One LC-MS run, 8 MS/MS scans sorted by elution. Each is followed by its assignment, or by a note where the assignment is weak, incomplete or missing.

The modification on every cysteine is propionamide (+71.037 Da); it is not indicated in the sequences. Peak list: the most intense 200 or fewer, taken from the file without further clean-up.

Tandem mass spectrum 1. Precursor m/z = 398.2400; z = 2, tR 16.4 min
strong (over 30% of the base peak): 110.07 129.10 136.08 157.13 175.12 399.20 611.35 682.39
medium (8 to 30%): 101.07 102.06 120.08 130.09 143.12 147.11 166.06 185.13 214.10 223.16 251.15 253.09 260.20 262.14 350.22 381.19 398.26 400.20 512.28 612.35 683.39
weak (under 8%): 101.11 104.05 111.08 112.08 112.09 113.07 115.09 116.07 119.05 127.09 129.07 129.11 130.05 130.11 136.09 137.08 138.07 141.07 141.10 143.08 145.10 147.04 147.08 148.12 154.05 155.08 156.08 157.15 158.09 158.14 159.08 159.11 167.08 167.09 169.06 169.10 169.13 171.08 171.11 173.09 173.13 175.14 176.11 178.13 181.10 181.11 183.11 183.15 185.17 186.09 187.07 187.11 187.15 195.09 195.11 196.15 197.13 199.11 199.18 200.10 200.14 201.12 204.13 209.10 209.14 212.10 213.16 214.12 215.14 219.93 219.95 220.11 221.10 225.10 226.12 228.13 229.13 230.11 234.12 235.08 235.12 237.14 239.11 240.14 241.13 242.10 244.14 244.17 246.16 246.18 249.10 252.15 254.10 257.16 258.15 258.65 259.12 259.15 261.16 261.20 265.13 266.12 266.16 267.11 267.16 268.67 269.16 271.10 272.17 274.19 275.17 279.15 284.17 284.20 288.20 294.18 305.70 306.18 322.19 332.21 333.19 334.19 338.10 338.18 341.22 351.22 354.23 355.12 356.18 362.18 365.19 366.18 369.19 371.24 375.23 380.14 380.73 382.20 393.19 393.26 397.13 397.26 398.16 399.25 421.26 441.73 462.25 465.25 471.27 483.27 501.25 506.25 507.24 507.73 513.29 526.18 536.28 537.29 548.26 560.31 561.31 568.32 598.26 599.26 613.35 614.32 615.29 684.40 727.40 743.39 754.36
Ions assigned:
immonium K 101.11
immonium H 110.07
immonium H M+1 111.08
y1-H2O 129.10
y1-NH3 130.09
y1 147.11
y1 M+1 148.12
a2 157.13
a2 M+1 158.14
b2 185.13
y2 262.14
y5 2+ 306.18
internal VIH 350.22
internal VIH M+1 351.22
internal IHD 366.18
y3-H2O 381.19
internal AVIH 421.26
internal VIHD 465.25
y4 512.28
y4 M+1 513.29
y5 611.35
y5 M+1 612.35
y5 M+2 613.35
y6 682.39
y6 M+1 683.39
y6 M+2 684.40
Likeliest peptide: IAVIHDK (confidence 0.80); none of these (confidence 0.20)

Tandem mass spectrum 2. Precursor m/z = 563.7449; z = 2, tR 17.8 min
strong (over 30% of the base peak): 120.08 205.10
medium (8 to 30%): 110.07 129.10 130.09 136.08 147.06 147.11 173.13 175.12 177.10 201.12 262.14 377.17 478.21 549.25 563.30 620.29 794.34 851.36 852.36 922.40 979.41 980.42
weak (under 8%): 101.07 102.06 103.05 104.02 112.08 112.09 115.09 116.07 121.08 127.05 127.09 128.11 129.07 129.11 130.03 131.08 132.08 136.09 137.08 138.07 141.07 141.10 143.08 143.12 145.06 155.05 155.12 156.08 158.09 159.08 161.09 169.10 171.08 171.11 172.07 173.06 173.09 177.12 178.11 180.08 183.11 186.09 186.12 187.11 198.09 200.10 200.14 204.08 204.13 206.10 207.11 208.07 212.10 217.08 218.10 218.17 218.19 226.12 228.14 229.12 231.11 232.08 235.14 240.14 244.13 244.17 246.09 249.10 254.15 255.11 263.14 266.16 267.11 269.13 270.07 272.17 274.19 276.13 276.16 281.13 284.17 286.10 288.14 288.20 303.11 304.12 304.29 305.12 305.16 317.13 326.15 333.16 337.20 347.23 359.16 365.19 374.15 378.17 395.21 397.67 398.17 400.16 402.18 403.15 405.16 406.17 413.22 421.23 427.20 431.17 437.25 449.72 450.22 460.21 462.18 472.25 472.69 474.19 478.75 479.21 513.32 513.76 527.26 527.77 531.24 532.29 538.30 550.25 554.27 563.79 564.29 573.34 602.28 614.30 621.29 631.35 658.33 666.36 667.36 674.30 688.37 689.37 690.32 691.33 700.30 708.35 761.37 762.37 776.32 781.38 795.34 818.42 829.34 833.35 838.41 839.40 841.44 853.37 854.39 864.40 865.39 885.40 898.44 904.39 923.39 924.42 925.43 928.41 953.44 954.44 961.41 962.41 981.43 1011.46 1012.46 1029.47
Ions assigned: none made
Likeliest peptide: unknown

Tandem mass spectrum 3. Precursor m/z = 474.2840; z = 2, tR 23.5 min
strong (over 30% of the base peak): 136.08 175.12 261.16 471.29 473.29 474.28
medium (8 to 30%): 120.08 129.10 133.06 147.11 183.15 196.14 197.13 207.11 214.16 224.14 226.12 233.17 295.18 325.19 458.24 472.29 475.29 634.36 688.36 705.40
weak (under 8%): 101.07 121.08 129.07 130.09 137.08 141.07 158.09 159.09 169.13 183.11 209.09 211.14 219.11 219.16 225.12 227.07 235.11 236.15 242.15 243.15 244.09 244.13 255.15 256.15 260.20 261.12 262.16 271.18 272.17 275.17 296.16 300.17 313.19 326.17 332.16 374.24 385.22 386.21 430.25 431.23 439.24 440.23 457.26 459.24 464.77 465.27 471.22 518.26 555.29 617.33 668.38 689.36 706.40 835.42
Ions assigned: none made
Likeliest peptide: no peptide assigned
Part of the spectrum fits: QLAYPINK, charge 2, m/z 473.77; its peaks: y1 147.11, b2 242.15, y2 261.16, b3 313.19, y3 374.24, y4 471.29, y5 634.36, y6 705.40

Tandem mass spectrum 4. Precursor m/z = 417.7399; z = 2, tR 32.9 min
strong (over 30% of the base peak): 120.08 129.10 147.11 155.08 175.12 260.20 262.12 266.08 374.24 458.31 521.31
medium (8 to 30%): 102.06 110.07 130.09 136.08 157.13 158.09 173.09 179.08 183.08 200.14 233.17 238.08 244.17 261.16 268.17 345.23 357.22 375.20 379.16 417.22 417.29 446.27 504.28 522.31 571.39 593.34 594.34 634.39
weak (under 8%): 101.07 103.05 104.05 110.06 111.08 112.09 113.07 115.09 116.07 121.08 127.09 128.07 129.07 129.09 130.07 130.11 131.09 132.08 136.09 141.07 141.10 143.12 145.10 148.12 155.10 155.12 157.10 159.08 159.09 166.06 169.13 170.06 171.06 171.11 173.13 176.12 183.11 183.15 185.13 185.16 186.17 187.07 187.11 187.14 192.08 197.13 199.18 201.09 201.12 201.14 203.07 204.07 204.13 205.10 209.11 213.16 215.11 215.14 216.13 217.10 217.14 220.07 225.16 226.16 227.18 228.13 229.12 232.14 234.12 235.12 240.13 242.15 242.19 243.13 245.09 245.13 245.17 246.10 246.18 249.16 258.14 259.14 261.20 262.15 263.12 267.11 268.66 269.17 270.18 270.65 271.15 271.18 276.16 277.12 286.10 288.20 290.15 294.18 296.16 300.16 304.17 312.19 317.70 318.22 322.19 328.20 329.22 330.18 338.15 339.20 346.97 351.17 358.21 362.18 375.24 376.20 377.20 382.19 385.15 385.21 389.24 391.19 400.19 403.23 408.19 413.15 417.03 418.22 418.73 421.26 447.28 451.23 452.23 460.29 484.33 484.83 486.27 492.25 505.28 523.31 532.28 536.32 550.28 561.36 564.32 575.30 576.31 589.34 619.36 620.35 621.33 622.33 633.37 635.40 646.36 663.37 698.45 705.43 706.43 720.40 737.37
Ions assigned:
a1 102.06
immonium F 120.08
immonium F M+1 121.08
y1-H2O 129.10
y1-NH3 130.09
y1-H2O M+1 130.11
y1-NH3 M+1 131.09
y1 147.11
y1 M+1 148.12
a2 173.09
b2-H2O 183.08
b2 201.09
y2-H2O 242.19
y2 260.20
y4 2+ 261.16
y2 M+1 261.20
b3-H2O 296.16
y5 2+ 317.70
y3-NH3 357.22
y3 374.24
internal IFN 375.20
y3 M+1 375.24
internal IFN M+1 376.20
y4-NH3 504.28
y4-NH3 M+1 505.28
y4 521.31
y4 M+1 522.31
y5 634.39
y5 M+1 635.40
y6 705.43
Likeliest peptide: EAIFNLK (confidence 0.95)
Elemental formula: C39H63N9O11 | Intensity explained: 39%

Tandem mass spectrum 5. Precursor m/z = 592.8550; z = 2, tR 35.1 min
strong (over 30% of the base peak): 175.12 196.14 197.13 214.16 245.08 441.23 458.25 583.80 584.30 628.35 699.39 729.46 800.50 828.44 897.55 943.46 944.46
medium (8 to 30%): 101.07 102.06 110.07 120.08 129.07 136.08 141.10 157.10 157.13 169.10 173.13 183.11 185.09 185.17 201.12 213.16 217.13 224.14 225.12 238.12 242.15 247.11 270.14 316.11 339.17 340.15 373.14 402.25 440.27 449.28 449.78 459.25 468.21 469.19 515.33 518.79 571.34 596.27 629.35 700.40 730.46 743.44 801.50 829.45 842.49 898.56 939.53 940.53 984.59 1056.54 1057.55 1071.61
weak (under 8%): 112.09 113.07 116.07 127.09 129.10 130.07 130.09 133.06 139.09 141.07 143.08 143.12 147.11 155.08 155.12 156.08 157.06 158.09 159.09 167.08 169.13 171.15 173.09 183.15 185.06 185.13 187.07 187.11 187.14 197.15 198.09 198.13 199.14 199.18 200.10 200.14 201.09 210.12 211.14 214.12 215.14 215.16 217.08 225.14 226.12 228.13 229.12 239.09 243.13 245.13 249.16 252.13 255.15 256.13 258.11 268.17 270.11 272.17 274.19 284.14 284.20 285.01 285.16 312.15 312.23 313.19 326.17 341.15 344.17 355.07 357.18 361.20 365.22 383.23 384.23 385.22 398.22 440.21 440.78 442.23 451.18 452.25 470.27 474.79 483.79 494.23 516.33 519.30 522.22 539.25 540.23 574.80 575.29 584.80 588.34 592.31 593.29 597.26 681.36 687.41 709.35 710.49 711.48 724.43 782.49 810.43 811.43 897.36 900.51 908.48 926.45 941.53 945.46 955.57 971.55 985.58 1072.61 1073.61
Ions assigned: none made
Likeliest peptide: not identified
Part of the spectrum fits: QLDEAGIPWR, charge 2, m/z 592.81; its peaks: y1 175.12, b2 242.15, b3 357.18, y2 361.20, y3 458.25, y6 699.39, y7 828.44, y8 943.46, y9 1056.54

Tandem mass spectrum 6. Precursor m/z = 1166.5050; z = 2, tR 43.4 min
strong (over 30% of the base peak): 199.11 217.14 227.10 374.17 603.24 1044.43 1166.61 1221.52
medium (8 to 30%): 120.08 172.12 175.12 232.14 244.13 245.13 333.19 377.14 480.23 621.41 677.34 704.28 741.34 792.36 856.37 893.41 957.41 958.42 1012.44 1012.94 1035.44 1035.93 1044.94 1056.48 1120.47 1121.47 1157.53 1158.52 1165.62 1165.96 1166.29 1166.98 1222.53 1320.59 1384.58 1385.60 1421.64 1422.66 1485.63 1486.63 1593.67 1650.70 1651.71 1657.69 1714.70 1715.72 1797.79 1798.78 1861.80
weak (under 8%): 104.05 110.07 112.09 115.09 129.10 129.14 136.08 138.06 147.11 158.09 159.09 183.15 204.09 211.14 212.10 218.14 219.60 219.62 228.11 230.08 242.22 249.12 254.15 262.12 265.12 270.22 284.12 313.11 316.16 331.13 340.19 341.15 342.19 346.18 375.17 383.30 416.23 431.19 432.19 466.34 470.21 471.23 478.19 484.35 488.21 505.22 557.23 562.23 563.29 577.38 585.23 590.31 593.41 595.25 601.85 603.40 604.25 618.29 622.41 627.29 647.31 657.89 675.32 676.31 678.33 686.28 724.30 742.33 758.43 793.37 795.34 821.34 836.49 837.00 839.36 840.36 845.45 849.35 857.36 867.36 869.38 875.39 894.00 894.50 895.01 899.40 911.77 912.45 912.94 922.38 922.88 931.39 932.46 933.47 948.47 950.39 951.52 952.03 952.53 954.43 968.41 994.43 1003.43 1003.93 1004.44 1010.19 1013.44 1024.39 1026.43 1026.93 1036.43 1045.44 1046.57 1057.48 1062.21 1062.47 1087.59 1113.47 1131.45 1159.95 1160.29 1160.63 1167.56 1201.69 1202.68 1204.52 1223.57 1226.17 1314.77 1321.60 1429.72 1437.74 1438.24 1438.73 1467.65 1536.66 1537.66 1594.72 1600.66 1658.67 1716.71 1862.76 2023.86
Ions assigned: none made
Likeliest peptide: no peptide assigned

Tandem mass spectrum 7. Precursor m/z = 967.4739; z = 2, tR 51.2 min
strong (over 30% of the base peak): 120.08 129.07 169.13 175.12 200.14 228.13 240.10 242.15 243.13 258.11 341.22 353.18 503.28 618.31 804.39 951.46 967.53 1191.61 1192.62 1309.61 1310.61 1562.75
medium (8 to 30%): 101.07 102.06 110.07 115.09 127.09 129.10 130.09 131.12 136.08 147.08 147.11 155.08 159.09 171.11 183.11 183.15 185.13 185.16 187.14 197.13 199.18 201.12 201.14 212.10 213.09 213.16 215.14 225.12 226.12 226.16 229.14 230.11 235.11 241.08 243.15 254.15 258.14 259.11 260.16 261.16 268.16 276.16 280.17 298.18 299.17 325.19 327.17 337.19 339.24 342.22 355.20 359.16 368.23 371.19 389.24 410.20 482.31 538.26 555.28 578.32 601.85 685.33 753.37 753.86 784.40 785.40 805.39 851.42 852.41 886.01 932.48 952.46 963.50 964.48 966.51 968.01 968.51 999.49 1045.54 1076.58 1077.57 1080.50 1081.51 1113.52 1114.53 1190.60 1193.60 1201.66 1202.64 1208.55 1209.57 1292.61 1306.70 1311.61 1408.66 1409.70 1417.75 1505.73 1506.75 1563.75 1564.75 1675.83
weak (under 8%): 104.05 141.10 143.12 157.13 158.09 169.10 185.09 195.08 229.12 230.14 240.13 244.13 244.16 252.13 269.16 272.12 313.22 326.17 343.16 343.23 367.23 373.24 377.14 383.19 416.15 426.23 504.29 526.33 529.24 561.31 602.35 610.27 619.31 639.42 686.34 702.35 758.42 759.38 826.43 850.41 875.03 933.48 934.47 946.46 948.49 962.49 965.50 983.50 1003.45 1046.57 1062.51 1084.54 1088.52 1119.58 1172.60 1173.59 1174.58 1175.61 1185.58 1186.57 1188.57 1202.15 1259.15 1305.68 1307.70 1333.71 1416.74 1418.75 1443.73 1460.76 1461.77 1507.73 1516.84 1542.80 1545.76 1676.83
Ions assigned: none made
Likeliest peptide: unidentified
Part of the spectrum fits: EQLGPVTQEFWDNLEK, charge 2, m/z 966.97; its peaks: y1 147.11, b2 258.11, y2 276.16, b3 371.19, y3 389.24, y4 503.28, y5 618.31, y6 804.39, y7 951.46, y8 1080.50, y9 1208.55, y10 1309.61, y12 1505.73, y13 1562.75, y14 1675.83

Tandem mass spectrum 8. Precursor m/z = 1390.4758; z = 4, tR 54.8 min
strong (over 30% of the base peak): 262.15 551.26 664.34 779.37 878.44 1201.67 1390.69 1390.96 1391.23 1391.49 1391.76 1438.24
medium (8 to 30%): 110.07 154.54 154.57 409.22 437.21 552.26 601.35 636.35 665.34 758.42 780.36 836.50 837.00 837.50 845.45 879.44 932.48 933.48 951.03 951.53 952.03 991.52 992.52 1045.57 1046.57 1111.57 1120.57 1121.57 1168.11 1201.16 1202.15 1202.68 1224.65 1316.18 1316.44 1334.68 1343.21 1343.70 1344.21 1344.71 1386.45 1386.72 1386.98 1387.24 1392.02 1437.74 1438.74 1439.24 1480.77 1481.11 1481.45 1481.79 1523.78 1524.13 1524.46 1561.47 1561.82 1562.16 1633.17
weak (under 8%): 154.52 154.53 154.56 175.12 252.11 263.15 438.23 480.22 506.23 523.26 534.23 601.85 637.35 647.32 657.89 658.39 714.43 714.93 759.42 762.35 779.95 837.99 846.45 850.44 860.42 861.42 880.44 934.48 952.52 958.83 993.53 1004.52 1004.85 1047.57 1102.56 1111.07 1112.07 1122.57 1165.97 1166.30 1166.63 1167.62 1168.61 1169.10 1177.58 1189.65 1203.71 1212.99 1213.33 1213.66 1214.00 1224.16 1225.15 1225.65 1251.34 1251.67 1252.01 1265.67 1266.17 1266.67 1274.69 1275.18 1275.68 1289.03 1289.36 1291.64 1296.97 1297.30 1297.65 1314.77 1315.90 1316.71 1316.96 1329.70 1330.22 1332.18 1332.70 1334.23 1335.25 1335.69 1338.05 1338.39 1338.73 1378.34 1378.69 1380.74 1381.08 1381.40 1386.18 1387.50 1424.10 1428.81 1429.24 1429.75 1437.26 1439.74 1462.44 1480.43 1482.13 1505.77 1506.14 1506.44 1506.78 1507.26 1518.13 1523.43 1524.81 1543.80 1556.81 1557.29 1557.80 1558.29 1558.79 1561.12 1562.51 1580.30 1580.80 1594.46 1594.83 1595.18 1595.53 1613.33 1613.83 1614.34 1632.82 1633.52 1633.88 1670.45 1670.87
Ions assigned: none made
Likeliest peptide: not identified

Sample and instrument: The protein sample was treated with trypsin for digestion. Mass spectrometer used: Q Exactive.